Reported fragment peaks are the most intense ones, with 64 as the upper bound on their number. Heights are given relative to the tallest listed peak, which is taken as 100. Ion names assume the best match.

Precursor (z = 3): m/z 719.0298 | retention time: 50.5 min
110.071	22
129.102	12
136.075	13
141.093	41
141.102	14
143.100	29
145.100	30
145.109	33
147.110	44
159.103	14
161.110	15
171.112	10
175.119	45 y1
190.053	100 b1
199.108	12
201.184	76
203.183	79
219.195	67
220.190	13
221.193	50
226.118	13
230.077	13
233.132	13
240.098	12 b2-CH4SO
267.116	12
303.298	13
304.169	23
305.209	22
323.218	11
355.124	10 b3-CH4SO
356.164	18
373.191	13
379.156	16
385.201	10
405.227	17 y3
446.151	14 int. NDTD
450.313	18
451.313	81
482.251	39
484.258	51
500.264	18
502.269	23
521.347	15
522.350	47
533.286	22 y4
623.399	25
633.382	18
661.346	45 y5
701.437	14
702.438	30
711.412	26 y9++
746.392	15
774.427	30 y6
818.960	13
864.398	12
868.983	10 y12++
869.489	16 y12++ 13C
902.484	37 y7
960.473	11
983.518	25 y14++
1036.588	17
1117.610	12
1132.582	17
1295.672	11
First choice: [+42.0106]-M[+15.9949]NDTDVSK[+304.2054]QIQQMVR [0.99]
Modified residues: acetylation on the N-terminus, oxidation on M1 and an iTRAQ 8-plex tag on K8
Molecular formula: C81[13C]7H151N26[15N]O31S2
Calculated monoisotopic mass: 2154.0716 Da
Mass error: -1.9 ppm
Cleavages seen: 9 of 14
Order not shown by the fragments: N2-D3, T4-V6, S7-K8, M13-V14

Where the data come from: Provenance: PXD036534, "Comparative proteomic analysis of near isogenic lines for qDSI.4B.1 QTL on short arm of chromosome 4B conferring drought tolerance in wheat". The sample was taken from Triticum aestivum. Experimental condition: strain: near-isogenic line pair qDSI.4B.1-8; material: flag leaf; time: 7 days after anthesis; fraction: 8. Digestion of the proteins employed trypsin. The data come from Q Exactive HF.